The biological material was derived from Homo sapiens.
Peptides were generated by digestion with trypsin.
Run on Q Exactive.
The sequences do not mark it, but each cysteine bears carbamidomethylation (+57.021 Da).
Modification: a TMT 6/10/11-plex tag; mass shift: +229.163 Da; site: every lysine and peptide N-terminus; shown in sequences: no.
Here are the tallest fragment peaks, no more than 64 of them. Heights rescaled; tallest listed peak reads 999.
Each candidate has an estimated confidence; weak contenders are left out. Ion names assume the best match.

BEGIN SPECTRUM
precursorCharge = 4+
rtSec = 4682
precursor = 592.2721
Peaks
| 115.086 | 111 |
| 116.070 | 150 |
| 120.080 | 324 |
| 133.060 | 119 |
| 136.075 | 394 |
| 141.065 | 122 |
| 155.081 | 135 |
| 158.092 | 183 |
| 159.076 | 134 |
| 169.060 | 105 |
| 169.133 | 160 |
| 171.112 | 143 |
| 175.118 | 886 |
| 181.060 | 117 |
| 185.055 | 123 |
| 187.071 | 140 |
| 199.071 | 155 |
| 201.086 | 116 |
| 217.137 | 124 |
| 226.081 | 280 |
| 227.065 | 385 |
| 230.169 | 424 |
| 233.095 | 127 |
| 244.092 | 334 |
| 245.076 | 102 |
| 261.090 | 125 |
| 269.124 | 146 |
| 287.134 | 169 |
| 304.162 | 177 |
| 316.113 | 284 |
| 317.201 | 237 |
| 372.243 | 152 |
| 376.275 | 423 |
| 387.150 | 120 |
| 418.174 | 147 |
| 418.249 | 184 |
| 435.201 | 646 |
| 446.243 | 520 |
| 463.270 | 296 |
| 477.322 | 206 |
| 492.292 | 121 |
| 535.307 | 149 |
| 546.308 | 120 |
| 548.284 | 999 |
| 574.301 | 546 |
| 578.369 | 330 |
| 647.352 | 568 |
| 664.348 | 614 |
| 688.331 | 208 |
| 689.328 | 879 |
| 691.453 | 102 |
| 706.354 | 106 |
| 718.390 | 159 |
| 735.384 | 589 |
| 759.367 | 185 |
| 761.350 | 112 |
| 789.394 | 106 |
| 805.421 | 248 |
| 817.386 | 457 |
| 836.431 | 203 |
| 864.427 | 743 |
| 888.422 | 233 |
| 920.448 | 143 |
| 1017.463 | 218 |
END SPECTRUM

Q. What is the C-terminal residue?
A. Arginine, symbol R.

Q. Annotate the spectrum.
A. 141.065 = int(SA-H2O); 158.092 = y1-NH3+; 159.076 = int(SA); 169.060 = int(EG-H2O); 171.112 = int(AV); 175.118 = y1+; 187.071 = int(EG); 201.086 = int(AE); 227.065 = int(ED-H2O); 230.169 = cleaved tag; 233.095 = int(ME-CO); 244.092 = int(QD); 245.076 = int(ED); 261.090 = int(ME); 287.134 = y2-NH3+; 304.162 = y2+; 316.113 = int(EGE); 317.201 = b1+; 418.174 = y3-NH3+; 418.249 = a2+; 435.201 = y3+; 446.243 = b2+; 546.308 = a3+; 548.284 = y4+; 574.301 = b3+; 647.352 = y5+; 689.328 = b4+; 718.390 = y6+; 789.394 = a5+; 805.421 = y7+; 817.386 = b5+; 888.422 = b6+; 920.448 = y8+; 1017.463 = b7+

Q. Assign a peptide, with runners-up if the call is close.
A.
1. SEQDQAENEGEDSAVLMER | 0.99

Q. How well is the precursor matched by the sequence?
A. Theoretical m/z = 592.2708, thus error = +2.1 ppm.

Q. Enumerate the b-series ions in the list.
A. b1, b2, b3, b4, b5, b6 and b7.

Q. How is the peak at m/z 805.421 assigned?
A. It is y7+ at m/z 805.421: the last 7 residues (SAVLMER), charge 1+.